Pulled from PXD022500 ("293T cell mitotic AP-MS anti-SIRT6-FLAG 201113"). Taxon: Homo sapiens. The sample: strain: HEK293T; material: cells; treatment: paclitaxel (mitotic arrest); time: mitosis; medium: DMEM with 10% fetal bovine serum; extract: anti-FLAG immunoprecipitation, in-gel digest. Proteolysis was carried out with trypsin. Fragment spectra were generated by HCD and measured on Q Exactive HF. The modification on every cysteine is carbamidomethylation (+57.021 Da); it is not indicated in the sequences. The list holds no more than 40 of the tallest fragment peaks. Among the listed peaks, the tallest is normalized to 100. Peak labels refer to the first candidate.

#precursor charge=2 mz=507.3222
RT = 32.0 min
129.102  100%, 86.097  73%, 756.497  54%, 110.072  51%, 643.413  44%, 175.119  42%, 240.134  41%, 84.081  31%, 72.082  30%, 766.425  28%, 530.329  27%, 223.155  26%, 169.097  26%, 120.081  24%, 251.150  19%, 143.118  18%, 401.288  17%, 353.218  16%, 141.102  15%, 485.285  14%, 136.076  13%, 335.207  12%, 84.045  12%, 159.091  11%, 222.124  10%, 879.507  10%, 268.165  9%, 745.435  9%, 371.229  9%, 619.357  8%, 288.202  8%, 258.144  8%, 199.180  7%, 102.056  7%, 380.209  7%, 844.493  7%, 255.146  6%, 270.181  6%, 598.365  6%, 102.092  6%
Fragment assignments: 84.045 [imm(E-H2O)] | 84.081 [imm(K-NH3)] | 86.097 [imm(L/I)] | 102.056 [a1+] | 175.119 [y1+] | 240.134 [b2-H2O+] | 258.144 [b2+] | 288.202 [y2+] | 353.218 [b3-H2O+] | 371.229 [b3+] | 401.288 [y3+] | 530.329 [y4+] | 643.413 [y5+] | 756.497 [y6+]
Suggested sequence: EKLLELIR
Probability: 0.80
Other candidates: EKILEIIR (0.20)
Observed mass: 1012.630 Da